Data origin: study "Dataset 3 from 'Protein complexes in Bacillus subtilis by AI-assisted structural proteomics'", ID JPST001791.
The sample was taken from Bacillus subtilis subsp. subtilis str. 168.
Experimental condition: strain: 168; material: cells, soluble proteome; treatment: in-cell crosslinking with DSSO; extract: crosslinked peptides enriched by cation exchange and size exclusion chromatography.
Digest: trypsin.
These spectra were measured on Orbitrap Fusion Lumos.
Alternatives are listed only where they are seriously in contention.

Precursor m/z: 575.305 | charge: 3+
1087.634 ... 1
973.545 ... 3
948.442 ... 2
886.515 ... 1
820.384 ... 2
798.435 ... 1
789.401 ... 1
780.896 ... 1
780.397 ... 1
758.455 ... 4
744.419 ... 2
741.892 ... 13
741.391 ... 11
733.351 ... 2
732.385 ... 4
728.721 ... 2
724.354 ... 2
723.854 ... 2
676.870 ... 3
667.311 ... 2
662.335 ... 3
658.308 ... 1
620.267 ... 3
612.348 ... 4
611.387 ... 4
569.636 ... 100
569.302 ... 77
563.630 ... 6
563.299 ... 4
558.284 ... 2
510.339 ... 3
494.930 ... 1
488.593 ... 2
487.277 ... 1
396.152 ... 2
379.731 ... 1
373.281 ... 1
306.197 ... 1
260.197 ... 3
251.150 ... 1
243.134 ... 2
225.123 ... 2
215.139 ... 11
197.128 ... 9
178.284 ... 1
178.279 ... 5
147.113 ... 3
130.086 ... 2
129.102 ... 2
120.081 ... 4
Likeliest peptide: EIEEHLSQFTHIIK - confident
Molecular formula: C78H122N20O24 | Calculated mass: 1722.8941 Da | Matched intensity: 88% | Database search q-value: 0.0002 | Protein: DNA polymerase/3'-5' exonuclease PolX (polX, P94544) | Location: 164-177 | Organism: Bacillus subtilis | Order taken from the database: E1-I2, H5-L6
Marked peaks:
1087.634 ... 1 "none"
973.545 ... 3 "y8"
948.442 ... 2 "b8-H2O"
886.515 ... 1 "y7"
820.384 ... 2 "b7-H2O"
798.435 ... 1 "none"
789.401 ... 1 "b13++"
780.896 ... 1 "b13-H2O++ iso1"
780.397 ... 1 "b13-H2O++"
758.455 ... 4 "y6"
744.419 ... 2 "none"
741.892 ... 13 "y12++ iso1"
741.391 ... 11 "y12++"
733.351 ... 2 "b6-H2O"
732.385 ... 4 "y12-H2O++"
728.721 ... 2 "none"
724.354 ... 2 "b12-H2O++ iso1"
723.854 ... 2 "b12-H2O++"
676.870 ... 3 "y11++"
667.311 ... 2 "b11-H2O++"
662.335 ... 3 "none"
658.308 ... 1 "none"
620.267 ... 3 "b5-H2O"
612.348 ... 4 "y10++"
611.387 ... 4 "y5"
569.636 ... 100 "p-H2O+++ iso1"
569.302 ... 77 "p-H2O+++"
563.630 ... 6 "none"
563.299 ... 4 "none"
558.284 ... 2 "none"
510.339 ... 3 "y4"
494.930 ... 1 "none"
488.593 ... 2 "none"
487.277 ... 1 "y8++"
396.152 ... 2 "int. EEH"
379.731 ... 1 "y6++"
373.281 ... 1 "y3"
306.197 ... 1 "y5++"
260.197 ... 3 "y2"
251.150 ... 1 "int. HL"
243.134 ... 2 "b2"
225.123 ... 2 "b2-H2O"
215.139 ... 11 "a2"
197.128 ... 9 "none"
178.284 ... 1 "none"
178.279 ... 5 "none"
147.113 ... 3 "y1"
130.086 ... 2 "y1-NH3"
129.102 ... 2 "y1-H2O"
120.081 ... 4 "imm F"